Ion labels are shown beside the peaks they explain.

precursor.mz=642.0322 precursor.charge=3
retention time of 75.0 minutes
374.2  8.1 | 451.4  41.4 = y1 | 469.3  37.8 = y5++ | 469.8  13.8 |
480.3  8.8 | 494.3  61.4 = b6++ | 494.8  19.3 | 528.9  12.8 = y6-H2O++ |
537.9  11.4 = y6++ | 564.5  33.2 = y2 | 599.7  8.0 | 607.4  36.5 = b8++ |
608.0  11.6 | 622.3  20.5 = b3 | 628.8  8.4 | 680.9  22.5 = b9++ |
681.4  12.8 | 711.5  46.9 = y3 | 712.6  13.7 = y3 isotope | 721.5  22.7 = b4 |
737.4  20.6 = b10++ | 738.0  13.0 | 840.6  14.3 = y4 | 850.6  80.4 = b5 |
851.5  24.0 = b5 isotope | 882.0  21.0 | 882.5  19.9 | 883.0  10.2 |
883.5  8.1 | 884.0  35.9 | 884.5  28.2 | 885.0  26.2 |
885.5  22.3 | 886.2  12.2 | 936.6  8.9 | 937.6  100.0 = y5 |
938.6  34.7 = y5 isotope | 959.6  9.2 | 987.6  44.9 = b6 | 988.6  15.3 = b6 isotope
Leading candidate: [+304.2071]-SMVVEHPEFLK[+304.2071] (confidence 0.99)
Precursor mass error: -1.9 ppm
Observed mass: 1923.075 Da
Specificity: one end was not made by the enzyme

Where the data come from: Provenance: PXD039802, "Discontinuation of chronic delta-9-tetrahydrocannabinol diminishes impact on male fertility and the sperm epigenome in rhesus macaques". Derived from Macaca mulatta. Seminal fluid proteins digested on S-Trap micro with trypsin, labelled with TMTpro 18-plex in two plexes with pooled references; 2D reversed-phase fractionation (20 fractions), 140-min LC, Orbitrap Fusion SPS-MS3. The sample: run type: fraction series; material: seminal fluid; mixed conditions: pre-THC, moderate THC, heavy THC and post-discontinuation samples plus pooled reference. The digestion used trypsin. Spectrometer: Orbitrap Fusion. Low-resolution MS/MS; allow 0.5 m/z on fragment masses.